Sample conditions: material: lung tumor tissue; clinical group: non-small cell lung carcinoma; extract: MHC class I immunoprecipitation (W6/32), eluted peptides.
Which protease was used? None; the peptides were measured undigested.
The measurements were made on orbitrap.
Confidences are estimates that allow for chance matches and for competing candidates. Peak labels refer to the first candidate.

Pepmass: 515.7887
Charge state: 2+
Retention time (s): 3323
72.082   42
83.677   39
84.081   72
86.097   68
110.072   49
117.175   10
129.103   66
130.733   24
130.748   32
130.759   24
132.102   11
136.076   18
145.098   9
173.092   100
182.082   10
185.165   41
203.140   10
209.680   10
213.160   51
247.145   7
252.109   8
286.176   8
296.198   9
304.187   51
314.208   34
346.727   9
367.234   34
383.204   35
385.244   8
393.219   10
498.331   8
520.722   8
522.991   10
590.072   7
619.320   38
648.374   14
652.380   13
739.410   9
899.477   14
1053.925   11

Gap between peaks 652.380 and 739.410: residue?
The two peaks differ by 87.030; this matches serine (S), residue mass 87.032.

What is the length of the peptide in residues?
Number of residues: 9.

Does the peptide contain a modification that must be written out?
No modification to report.

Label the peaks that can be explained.
y1 = 132.102, y3 = 383.204, y6 = 652.380, y7 = 739.410, b6 = 648.374, b7 2+ = 393.219, b8 = 899.477, imm V = 72.082, imm K-NH3 = 84.081, imm L/I = 86.097, imm H = 110.072, imm Y = 136.076

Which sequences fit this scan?
KYSVGIHNL
Assignment confidence: confident
Next best: nothing close

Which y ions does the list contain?
y1, y3, y6 and y7.

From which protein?
Antiviral innate immune response effector IFIT1 (IFIT1, P09914), residues 49 to 57.